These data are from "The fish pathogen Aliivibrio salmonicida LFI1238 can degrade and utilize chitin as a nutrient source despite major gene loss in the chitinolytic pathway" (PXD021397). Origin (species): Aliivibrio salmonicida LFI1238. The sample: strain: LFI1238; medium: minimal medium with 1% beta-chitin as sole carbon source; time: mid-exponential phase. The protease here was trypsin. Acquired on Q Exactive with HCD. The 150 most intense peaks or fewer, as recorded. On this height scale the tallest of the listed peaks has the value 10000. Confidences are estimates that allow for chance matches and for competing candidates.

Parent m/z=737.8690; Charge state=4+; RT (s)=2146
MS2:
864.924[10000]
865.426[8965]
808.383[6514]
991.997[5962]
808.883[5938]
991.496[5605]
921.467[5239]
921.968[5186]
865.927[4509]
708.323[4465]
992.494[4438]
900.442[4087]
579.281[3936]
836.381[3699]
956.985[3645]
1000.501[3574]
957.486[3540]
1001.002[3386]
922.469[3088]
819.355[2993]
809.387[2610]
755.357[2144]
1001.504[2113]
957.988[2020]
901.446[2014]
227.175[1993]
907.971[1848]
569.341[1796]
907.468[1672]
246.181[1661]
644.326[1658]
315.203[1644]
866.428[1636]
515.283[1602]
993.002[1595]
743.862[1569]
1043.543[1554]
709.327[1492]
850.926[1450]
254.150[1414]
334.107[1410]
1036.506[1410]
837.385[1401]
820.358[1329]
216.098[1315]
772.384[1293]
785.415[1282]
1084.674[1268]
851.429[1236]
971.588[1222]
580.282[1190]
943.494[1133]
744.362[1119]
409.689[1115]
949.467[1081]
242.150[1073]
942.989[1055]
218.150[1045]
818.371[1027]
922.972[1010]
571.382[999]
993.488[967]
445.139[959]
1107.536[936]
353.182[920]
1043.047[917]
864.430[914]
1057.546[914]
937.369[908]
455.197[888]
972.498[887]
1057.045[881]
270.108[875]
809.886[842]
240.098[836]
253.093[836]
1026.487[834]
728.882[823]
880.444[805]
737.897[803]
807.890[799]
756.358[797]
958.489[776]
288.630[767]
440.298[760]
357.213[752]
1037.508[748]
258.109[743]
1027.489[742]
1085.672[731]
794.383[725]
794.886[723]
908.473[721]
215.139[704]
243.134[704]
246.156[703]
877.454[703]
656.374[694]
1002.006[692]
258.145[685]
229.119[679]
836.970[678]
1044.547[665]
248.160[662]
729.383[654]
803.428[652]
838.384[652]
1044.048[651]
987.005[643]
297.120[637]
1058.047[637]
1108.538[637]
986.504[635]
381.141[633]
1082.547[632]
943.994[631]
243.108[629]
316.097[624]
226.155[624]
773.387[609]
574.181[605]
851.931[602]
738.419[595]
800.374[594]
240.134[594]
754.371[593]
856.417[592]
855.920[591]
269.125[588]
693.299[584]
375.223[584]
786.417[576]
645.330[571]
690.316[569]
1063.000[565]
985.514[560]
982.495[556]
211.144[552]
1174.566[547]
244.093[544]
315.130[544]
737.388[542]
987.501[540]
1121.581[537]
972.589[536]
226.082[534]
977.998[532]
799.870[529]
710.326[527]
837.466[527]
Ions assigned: y2 (246.181) | y3 (375.223) | y5 (579.281) | y6 (708.323) | y7 (836.381) | y8 (949.467) | y9 (1036.506) | y10 (1107.536) | b4 (440.298) | b5 (569.341) | b6 (656.374) | b7 (785.415) | b8 (900.442) | b13^2+ (743.862) | b14^2+ (808.383) | b15^2+ (864.924) | b16^2+ (921.467) | b17^2+ (956.985) | b18^2+ (1000.501) | b19^2+ (1057.045) | y3-H2O (357.213) | y5-CH4SO (515.283) | y6-CH4SO (644.326) | y6-H2O (690.316) | y7-CH4SO (772.384) | y7-H2O (818.371) | y7-NH3 (819.355) | y7-H2O^2+ (409.689) | y10-CH4SO (1043.543) | y17-H2O^2+ (972.498) | b14-NH3^2+ (799.870) | b15-H2O^2+ (855.920) | b18-H2O^2+ (991.496) | internal IE-CO (215.139) | internal LL (227.175) | internal VE (229.119) | internal QE-H2O (240.098) | internal LQ (242.150) | internal IE (243.134) | internal QE (258.109) | internal QEG-H2O (297.120) | internal QEG (315.130) | internal EGM(+15.99)-H2O (316.097) | internal EGM(+15.99) (334.107) | y5 isotope (580.282) | y6-CH4SO isotope (645.330) | y6 isotope (709.327) | y6 2nd isotope (710.326) | b13^2+ isotope (744.362) | y7-CH4SO isotope (773.387) | b7 isotope (786.417) | b14-NH3^2+ isotope (800.374) | b14^2+ isotope (808.883) | b14^2+ 2nd isotope (809.387) | b14^2+ 3rd isotope (809.886) | y7-NH3 isotope (820.358) | y7 isotope (837.385) | y7 2nd isotope (838.384) | b15-H2O^2+ isotope (856.417) | b15^2+ isotope (865.426) | b15^2+ 2nd isotope (865.927) | b15^2+ 3rd isotope (866.428) | b8 isotope (901.446) | b16^2+ isotope (921.968) | b16^2+ 2nd isotope (922.469) | b16^2+ 3rd isotope (922.972) | b17^2+ isotope (957.486) | b17^2+ 2nd isotope (957.988) | b17^2+ 3rd isotope (958.489) | b18-H2O^2+ isotope (991.997) | b18-H2O^2+ 2nd isotope (992.494) | b18-H2O^2+ 3rd isotope (993.002) | b18^2+ isotope (1001.002) | b18^2+ 2nd isotope (1001.504) | b18^2+ 3rd isotope (1002.006) | y9 isotope (1037.508) | y10-CH4SO isotope (1044.547) | b19^2+ isotope (1057.546) | b19^2+ 2nd isotope (1058.047) | y10 isotope (1108.538)
ID: RAVIESEN(+0.98)SVERDELLASLQEGM(+15.99)EVK
P(correct): 0.99
Modifications: deamidation on N8 and oxidation on M23; Bond coverage: 16 of 25; Source protein: 30S ribosomal protein S1 (rpsA, B6EIY0); Residues: 171-196; Neutral mass: 2947.447 Da; Stretches of unproven order: R1-I4, S9-D13, G22-M23, V25-K26